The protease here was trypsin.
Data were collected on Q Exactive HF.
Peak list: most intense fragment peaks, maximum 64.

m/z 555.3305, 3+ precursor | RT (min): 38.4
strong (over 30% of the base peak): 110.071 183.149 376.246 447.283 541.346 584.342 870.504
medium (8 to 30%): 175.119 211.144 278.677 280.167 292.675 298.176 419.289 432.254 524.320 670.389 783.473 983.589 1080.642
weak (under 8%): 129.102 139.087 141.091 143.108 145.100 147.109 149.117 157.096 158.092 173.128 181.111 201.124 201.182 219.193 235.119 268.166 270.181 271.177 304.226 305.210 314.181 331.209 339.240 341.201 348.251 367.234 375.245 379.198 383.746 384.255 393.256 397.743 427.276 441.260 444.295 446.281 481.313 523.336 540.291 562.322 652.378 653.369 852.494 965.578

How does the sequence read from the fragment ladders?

Given a precursor m/z of 555.3305 and a charge of 3+, the neutral mass equals 1662.970 Da.

From a start of water plus a proton (19.018), the y ions read from the C-terminal end:
y1 175.119: +156.101 = R
y? 331.209: +156.090 = possibly R, or G + V
y? 444.295: +113.086 = L/I
y? 541.346: +97.051 = P
y? 670.389: +129.043 = E
y? 783.473: +113.084 = L/I
y? 870.504: +87.031 = S
y? 983.589: +113.085 = L/I
y? 1080.642: +97.053 = P
Gap from the last y ion to MH+: 583.33 = residues left unassigned

Reading the b ions from the N-terminus, with a proton (1.007) as the start:
b1 376.246: +375.239 = A with the terminal +304.21
b2 447.283: +71.037 = A
b3 584.342: +137.059 = H

The steps fix [iTRAQ8plex]-AAHPLSLEPL<156.090>R, where a mass stands for residues that they leave open. Each L may be isoleucine.

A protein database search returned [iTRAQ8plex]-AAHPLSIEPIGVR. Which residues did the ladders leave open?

GV accounts for the 156.090 gap (calc. 156.090).
Whole peptide: calculated 1662.972 Da, measured 1662.970.

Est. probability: 99%
Fragment annotation: {"110.071": "imm H", "129.102": "internal GV-CO", "157.096": "internal GV", "158.092": "y1-NH3", "173.128": "internal LS-CO", "175.119": "y1", "183.149": "internal PL-CO", "201.124": "internal LS", "211.144": "internal PL", "235.119": "internal HP", "268.166": "internal PIG", "270.181": "internal IGV", "271.177": "y5²⁺", "280.167": "internal PLS-H2O", "292.675": "b3²⁺", "298.176": "internal PLS", "314.181": "y3-NH3", "331.209": "y3", "341.201": "b4²⁺", "348.251": "a1", "367.234": "internal PIGV", "376.246": "b1", "397.743": "b5²⁺", "419.289": "a2", "432.254": "b6-H2O²⁺", "441.260": "b6²⁺", "444.295": "y4", "447.283": "b2", "524.320": "y5-NH3", "541.346": "y5", "562.322": "b8²⁺", "584.342": "b3", "652.378": "y6-H2O", "653.369": "y6-NH3", "670.389": "y6", "783.473": "y7", "852.494": "y8-H2O", "870.504": "y8", "965.578": "y9-H2O", "983.589": "y9", "1080.642": "y10"}